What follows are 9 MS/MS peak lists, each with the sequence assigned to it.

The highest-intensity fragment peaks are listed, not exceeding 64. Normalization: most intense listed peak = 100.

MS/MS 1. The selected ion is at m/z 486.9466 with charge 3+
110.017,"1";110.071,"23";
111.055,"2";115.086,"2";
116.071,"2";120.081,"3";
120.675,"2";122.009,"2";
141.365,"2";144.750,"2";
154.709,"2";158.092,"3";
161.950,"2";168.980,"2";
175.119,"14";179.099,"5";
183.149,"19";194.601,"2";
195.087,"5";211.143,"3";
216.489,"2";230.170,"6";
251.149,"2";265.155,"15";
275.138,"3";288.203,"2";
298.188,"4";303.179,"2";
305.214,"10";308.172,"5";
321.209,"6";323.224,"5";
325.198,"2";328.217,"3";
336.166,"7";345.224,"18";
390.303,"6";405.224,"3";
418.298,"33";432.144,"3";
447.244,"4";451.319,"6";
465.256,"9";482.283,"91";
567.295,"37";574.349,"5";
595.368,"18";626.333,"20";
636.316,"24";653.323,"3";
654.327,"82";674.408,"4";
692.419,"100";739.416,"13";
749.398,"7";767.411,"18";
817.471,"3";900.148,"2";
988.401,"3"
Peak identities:
y6: 692.419
y4: 482.283
b3: 654.327
b2: 567.295
b1: 418.298
b3-H2O: 636.316
imm H: 110.071
a3: 626.333
internal IP-CO: 183.149
b4: 767.411
y5: 595.368
y3: 345.224
y1: 175.119
a4: 739.416
tag ion: 305.214
y4-NH3: 465.256
b4-H2O: 749.398
a1: 390.303
internal HG: 195.087
internal IHG: 308.172
y5^2+: 298.188
internal IP: 211.143
y1-NH3: 158.092
internal PIHG: 405.224
y2: 288.203
internal IH: 251.149
Best hit: [+304.2071]-LC[+45.9877]SIPIHGIR
Assignment confidence: 90%
From protein: Inositol monophosphatase 1 (Impa1, O55023); Taxon: Mus musculus; Neutral mass: 1457.818 Da

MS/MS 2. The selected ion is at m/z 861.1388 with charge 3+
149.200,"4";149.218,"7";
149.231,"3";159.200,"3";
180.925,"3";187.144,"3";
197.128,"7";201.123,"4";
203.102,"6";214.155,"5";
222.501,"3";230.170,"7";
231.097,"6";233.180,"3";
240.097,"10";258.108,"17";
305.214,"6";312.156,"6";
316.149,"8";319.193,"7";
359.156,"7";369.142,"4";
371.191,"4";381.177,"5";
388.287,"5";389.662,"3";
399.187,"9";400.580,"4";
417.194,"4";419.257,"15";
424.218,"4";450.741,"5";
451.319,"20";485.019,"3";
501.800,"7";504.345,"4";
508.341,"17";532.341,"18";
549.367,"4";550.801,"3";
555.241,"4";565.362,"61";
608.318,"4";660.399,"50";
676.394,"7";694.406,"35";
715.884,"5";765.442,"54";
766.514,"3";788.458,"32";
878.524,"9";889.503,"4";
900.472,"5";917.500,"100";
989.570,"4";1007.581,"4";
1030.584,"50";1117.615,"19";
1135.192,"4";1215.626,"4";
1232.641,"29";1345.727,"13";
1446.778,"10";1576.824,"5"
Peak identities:
b5: 917.500
y3: 565.362
y5: 765.442
b3: 660.399
b6: 1030.584
y4: 694.406
b4: 788.458
b8: 1232.641
y1: 451.319
b7: 1117.615
b2: 532.341
y2: 508.341
internal QE: 258.108
b1: 419.257
b9: 1345.727
internal QE-H2O: 240.097
b10: 1446.778
y6: 878.524
internal ISD: 316.149
y4-H2O: 676.394
internal TEQ: 359.156
internal TE-CO: 203.102
tag ion: 305.214
internal TE: 231.097
b5-NH3: 900.472
internal QEI: 371.191
internal SDLT: 417.194
a5: 889.503
b8-NH3: 1215.626
internal IS: 201.123
a2: 504.345
Best hit: (tmtpro)-NLQQEISDLTEQIAEGGK(tmtpro)
Assignment confidence: 99%
Bond coverage: 16 of 17; Neutral mass: 2580.395 Da

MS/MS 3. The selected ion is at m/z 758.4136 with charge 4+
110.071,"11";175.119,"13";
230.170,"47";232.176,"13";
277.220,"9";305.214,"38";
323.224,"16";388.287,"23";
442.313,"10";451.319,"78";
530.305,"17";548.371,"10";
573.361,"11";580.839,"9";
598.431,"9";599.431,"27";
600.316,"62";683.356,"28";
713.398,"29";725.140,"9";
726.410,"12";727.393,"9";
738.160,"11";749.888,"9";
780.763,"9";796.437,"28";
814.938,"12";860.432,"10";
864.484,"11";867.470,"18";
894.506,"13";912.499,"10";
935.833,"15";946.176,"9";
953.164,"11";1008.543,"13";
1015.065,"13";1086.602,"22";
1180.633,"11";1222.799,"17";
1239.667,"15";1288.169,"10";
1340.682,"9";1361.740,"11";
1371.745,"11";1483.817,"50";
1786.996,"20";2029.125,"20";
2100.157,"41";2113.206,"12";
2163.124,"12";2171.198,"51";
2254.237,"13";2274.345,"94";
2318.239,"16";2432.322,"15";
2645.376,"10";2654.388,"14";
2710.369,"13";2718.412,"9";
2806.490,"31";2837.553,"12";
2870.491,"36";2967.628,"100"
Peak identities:
y1: 451.319
y2: 600.316
b11: 2171.198
b10: 2100.157
tag ion: 305.214
y3: 713.398
y4-CH4SO: 796.437
b7: 1786.996
b9: 2029.125
y5-CH4SO: 867.470
b12: 2318.239
b5: 1239.667
b12-CH4SO: 2254.237
b9^2+: 1015.065
y8-CH4SO: 1180.633
y4: 860.432
Best hit: [+304.2071]-EK[+304.2071]EEDK[+304.2071]DLEAAM[+15.9949]LC[+45.9877]K[+304.2071]
Assignment confidence: 90%
From protein: [F-actin]-monooxygenase MICAL3 (Mical3, Q8CJ19); Taxon: Mus musculus; Neutral mass: 3029.625 Da

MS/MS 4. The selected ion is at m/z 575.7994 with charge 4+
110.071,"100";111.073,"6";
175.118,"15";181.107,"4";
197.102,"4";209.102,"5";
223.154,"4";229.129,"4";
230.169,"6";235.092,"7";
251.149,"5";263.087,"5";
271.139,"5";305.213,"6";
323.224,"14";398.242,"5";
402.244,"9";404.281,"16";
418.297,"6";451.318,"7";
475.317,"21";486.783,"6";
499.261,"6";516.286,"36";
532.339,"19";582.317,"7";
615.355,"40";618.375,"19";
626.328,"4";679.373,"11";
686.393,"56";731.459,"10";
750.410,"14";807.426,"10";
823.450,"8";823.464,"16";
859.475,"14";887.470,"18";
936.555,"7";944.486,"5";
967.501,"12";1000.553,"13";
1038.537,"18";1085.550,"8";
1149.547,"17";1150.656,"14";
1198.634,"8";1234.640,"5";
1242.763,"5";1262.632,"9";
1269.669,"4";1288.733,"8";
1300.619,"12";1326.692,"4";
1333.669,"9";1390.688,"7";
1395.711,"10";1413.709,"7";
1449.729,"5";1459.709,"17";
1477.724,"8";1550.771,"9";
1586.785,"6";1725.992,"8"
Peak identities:
imm H: 110.071
y7: 686.393
y6: 615.355
y5: 516.286
b2: 532.339
y11: 1038.537
b5: 887.470
b11-H2O: 1459.709
b7: 1149.547
y1: 175.118
a5: 859.475
b4: 750.410
b6: 1000.553
y10: 967.501
y13: 1300.619
b3: 679.373
y4: 402.244
y15: 1550.771
b9: 1333.669
b8: 1262.632
y8: 823.450
b7-CH4SO: 1085.550
b11: 1477.724
b8-CH4SO: 1198.634
y14: 1413.709
b6-CH4SO: 936.555
internal LC[+45.9877]-CO: 235.092
b10: 1390.688
imm H isotope: 111.073
b1: 418.297
tag ion: 305.213
y5-NH3: 499.261
internal VNG: 271.139
internal LC[+45.9877]: 263.087
internal AH: 209.102
internal HL: 251.149
a11: 1449.729
a8: 1234.640
y2-NH3: 229.129
b9-CH4SO: 1269.669
internal AH-CO: 181.107
b10-CH4SO: 1326.692
internal HL-CO: 223.154
Best hit: [+304.2071]-INM[+15.9949]AHLC[+45.9877]IAGSHAVNGVAR
Assignment confidence: 90%
Neutral mass: 2299.168 Da

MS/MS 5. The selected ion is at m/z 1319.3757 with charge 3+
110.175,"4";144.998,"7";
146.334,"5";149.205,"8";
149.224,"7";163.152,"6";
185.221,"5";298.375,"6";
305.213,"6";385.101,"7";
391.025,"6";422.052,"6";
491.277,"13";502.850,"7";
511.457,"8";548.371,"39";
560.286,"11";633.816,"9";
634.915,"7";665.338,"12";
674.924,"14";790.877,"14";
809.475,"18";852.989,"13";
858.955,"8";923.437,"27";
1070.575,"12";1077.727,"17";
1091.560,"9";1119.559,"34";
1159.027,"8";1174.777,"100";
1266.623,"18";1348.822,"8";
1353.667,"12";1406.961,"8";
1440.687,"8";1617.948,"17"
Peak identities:
y5: 1174.777
y2: 548.371
b10: 1119.559
b8: 923.437
y10^2+: 809.475
b11: 1266.623
y4: 1077.727
y10: 1617.948
y7^2+: 674.924
b2: 491.277
y11^2+: 852.989
b4: 665.338
b12: 1353.667
a10: 1091.560
b13: 1440.687
tag ion: 305.213
Best hit: (tmtpro)-ADSSSGGGPVFSSTGILEQGLSPGDSSPPK(tmtpro)PK(tmtpro)
Assignment confidence: 90%
Bond coverage: 13 of 31; From protein: Rho GTPase-activating protein 17 (Arhgap17, Q3UIA2); Taxon: Mus musculus; Neutral mass: 3955.105 Da

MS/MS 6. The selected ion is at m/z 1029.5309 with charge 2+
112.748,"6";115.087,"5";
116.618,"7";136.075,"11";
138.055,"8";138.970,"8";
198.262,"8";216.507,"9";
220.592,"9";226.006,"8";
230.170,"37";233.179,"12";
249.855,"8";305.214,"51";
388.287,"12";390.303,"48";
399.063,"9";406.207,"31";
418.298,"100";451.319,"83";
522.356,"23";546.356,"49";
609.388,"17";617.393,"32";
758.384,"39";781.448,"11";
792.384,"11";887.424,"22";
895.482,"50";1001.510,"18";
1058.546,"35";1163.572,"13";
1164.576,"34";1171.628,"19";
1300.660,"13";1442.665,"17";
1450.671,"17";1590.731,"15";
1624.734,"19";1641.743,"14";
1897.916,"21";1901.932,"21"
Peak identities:
b1: 418.298
y1: 451.319
tag ion: 305.214
b5: 895.482
b2: 546.356
a1: 390.303
y4: 758.384
b6: 1058.546
b3: 617.393
y2: 522.356
y5: 887.424
b7: 1171.628
y3: 609.388
y7: 1163.572
b8: 1300.660
imm Y: 136.075
Best hit: [+304.2071]-IQAYDYLEC[+45.9877]SAK[+304.2071]
Assignment confidence: 90%
From protein: Rho-related GTP-binding protein RhoB (Rhob, P62746); Taxon: Mus musculus; Neutral mass: 2057.047 Da

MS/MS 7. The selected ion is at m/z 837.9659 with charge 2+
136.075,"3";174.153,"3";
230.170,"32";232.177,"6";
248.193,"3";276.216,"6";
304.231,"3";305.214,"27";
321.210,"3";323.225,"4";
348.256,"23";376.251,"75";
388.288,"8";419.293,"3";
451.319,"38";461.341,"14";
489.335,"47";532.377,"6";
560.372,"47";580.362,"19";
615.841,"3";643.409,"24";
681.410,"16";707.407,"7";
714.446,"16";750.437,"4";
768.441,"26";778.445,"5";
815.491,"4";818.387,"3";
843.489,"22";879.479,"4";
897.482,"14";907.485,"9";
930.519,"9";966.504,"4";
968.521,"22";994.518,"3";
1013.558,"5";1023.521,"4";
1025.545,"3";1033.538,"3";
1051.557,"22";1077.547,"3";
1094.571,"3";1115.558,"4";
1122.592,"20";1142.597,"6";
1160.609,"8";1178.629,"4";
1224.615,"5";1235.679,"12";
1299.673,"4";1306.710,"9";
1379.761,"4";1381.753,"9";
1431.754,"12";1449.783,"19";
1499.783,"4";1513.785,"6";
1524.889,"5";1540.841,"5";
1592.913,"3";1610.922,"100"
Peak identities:
b1: 376.251
b3: 560.372
b2: 489.335
y1: 451.319
tag ion: 305.214
y4: 768.441
b4-CH4SO: 643.409
a1: 348.256
y6: 968.521
b6-CH4SO: 843.489
y7-CH4SO: 1051.557
y8-CH4SO: 1122.592
y2: 580.362
y3: 681.410
b5-CH4SO: 714.446
y5: 897.482
a2: 461.341
y9-CH4SO: 1235.679
b6: 907.485
b7-CH4SO: 930.519
b9-CH4SO: 1160.609
b4: 707.407
a3: 532.377
b5: 778.445
b9: 1224.615
y7: 1115.558
y4-H2O: 750.437
y9: 1299.673
y5-H2O: 879.479
b7: 994.518
b8-H2O: 1077.547
Best hit: (tmtpro)-ALAM(ox)AESTEK(tmtpro)
Assignment confidence: 99%
Bond coverage: 9 of 9; From protein: E3 ubiquitin-protein ligase HUWE1 (Huwe1, Q7TMY8); Taxon: Mus musculus; Neutral mass: 1673.917 Da

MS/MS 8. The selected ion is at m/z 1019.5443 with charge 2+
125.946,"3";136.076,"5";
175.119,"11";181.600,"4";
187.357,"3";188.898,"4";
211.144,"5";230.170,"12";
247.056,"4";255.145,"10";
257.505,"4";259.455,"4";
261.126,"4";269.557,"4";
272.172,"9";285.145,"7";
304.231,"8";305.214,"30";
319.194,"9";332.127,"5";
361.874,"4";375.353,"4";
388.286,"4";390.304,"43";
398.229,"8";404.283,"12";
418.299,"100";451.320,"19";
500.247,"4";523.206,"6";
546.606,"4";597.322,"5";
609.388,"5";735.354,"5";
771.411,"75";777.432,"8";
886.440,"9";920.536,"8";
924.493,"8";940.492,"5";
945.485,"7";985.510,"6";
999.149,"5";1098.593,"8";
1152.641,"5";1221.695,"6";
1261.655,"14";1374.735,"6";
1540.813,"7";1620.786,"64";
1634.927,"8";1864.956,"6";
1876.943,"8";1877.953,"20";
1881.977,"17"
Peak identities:
b1: 418.299
y8: 771.411
y15: 1620.786
a1: 390.304
tag ion: 305.214
y12: 1261.655
y1: 175.119
y2-NH3: 255.145
y2: 272.172
y9: 886.440
b4: 777.432
y11: 1098.593
y13: 1374.735
internal PC[+45.9877]IY: 523.206
y10: 985.510
internal LP: 211.144
b5: 940.492
b7: 1152.641
imm Y: 136.076
internal PC[+45.9877]IYLV: 735.354
internal PC[+45.9877]: 247.056
Best hit: [+304.2071]-LPC[+45.9877]IYLVDSGGANLPR
Assignment confidence: 90%
From protein: Methylcrotonoyl-CoA carboxylase beta chain, mitochondrial (Mccc2, Q3ULD5); Taxon: Mus musculus; Neutral mass: 2037.074 Da

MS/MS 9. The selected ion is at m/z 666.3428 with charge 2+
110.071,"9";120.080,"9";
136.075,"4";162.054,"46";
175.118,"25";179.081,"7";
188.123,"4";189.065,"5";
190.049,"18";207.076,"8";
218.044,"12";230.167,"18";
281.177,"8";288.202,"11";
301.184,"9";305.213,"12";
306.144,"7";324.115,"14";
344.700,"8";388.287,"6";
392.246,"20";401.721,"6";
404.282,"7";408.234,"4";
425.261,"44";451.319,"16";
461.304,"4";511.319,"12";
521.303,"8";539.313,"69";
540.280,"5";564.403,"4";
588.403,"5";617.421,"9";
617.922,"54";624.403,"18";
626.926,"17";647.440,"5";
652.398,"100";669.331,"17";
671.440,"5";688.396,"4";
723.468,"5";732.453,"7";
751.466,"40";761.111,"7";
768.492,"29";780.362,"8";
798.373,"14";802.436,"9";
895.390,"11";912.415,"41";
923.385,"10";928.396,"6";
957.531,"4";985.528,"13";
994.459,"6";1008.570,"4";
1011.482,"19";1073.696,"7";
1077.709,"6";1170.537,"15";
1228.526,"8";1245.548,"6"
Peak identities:
y1: 175.118
y2: 324.115
tag ion: 305.213
imm F: 120.080
b1: 404.282
b5: 732.453
y8: 928.396
b2: 461.304
b7: 1008.570
Best hit: [+304.2071]-VGLTGFEC[+45.9877]R
Assignment confidence: 90%
From protein: AN1-type zinc finger protein 6 (Zfand6, Q9DCH6); Taxon: Mus musculus; Neutral mass: 1330.671 Da

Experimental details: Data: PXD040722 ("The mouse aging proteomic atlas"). The biological source of the sample is Mus musculus. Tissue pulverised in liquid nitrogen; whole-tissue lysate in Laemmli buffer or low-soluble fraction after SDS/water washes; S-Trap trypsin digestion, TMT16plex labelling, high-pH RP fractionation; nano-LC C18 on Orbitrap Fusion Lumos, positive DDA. The enzyme used for digestion was trypsin. MS used: Orbitrap Fusion Lumos.